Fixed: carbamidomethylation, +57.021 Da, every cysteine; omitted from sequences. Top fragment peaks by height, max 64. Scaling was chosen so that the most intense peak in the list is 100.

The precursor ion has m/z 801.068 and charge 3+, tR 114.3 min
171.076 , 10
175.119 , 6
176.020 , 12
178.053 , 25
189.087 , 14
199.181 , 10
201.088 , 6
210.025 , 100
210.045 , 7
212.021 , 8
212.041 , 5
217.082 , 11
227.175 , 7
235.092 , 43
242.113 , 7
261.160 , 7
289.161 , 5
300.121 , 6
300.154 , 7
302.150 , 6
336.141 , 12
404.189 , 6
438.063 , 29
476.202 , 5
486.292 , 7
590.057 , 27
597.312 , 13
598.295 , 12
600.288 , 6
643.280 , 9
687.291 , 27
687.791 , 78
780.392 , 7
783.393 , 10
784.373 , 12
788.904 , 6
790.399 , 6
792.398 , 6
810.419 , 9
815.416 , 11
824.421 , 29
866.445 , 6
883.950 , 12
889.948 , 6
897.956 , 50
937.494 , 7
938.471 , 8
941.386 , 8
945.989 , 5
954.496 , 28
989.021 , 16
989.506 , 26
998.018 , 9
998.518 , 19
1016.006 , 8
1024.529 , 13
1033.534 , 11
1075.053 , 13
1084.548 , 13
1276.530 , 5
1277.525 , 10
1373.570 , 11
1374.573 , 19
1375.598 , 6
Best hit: FLSNHGPLANRQPGSAFISATSE
Match probability: 99%
Modified residues: none
Calculated monoisotopic mass: 2400.1822 Da
Share of listed intensity explained: 37%
Order not shown by the fragments: F1-L2, S3-H5, G6-L8, N10-S15, S22-E23
Assigned peaks: y(2) +SE at 235.092 | y(3) +T at 336.141 | b(2) +FL at 261.160 | b(5)(2+) +SNH at 300.154 | b(8) +GPL at 866.445 | b(9) +A at 937.494 | b(15)(2+) at 788.904 | b(16)(2+) +A at 824.421 | b(17)(2+) +F at 897.956 | b(18)(2+) +I at 954.496 | b(19)(2+) +S at 998.018 | b(20)(2+) +A at 1033.534 | y(2)-H2O at 217.082 | y(5)-H2O at 476.202 | b(15)-NH3(2+) at 780.392 | b(16)-H2O(2+) at 815.416 | b(18)-NH3(2+) at 945.989 | b(19)-H2O(2+) at 989.021 | b(19)-NH3(2+) at 989.506 | b(20)-H2O(2+) at 1024.529 | b(21)-H2O(2+) at 1075.053 | int(PGS) at 242.113 | b(19)(2+) M+1 at 998.518

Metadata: The biological material was derived from Arabidopsis thaliana. Proteolysis was carried out with trypsin. The instrument used was Q Exactive Plus.